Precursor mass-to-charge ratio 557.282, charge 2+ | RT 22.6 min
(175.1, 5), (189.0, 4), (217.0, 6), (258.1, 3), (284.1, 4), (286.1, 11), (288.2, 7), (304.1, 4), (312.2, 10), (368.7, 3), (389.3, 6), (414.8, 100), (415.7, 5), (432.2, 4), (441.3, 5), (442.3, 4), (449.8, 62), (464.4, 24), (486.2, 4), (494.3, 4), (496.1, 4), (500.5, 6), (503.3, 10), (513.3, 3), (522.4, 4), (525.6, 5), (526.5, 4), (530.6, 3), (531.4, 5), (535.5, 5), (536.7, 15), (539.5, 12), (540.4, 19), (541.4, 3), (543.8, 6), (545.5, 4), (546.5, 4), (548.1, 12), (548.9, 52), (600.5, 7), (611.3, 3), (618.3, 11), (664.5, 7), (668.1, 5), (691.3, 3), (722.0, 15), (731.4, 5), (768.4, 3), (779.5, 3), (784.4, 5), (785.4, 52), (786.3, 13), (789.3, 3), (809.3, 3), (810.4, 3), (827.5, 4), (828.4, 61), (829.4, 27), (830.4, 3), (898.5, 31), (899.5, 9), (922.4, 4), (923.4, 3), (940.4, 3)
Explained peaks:
175.1 y1
304.1 y2
432.2 y3
503.3 y4
618.3 y5
731.4 y6
828.4 y7
414.8 y7²⁺
464.4 y8²⁺
286.1 b3
611.3 b6
486.2 y4-NH3
664.5 b7-H2O
922.4 b9-NH3
258.1 a3
548.1 parent-H2O²⁺
829.4 y7+i
923.4 b9-NH3+i
Peptide call: ADVPLDAQER - very strong
Modifications: none
Monoisotopic mass: 1112.5462 Da
Stretches of unproven order: A1-D2

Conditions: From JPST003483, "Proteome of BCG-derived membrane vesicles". Organism(s): Mycobacterium tuberculosis variant bovis BCG. Sample details: strain: BCG; material: membrane vesicles; extract: SDS-PAGE in-gel tryptic digest. Peptides were produced with trypsin as the protease. Instrument: LTQ Orbitrap Velos Pro. Fragments were measured at unit resolution, so match them within 0.5 m/z.